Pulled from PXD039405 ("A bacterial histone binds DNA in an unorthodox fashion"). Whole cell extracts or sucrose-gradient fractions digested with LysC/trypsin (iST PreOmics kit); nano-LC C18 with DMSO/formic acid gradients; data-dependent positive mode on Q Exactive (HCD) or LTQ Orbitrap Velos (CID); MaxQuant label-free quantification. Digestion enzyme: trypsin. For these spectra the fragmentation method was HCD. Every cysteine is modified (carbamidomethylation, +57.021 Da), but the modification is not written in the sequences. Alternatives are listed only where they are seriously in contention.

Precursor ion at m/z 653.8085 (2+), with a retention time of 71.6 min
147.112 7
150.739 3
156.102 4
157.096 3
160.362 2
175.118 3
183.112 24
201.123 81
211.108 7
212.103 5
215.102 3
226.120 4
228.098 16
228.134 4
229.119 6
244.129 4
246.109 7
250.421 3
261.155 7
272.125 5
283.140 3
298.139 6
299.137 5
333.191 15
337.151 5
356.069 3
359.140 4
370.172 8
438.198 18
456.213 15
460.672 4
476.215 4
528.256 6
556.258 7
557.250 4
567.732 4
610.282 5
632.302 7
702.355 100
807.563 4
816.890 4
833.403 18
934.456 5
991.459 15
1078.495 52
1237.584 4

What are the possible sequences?
EVSGTMPNSAWK, confident, 99%

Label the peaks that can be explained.
y(1)+ (147.112), a(2)+ (201.123), b(2)-H2O+ (211.108), internal-PN (212.103), internal-VSG-H2O (226.120), internal-SGT-H2O (228.098), b(2)+ (229.119), internal-VSG (244.129), internal-SGT (246.109), b(3)-H2O+ (298.139), y(2)+ (333.191), internal-PNSA (370.172), b(5)-H2O+ (456.213), y(6)+ (702.355), y(7)+ (833.403), y(8)+ (934.456), y(9)+ (991.459), y(10)+ (1078.495)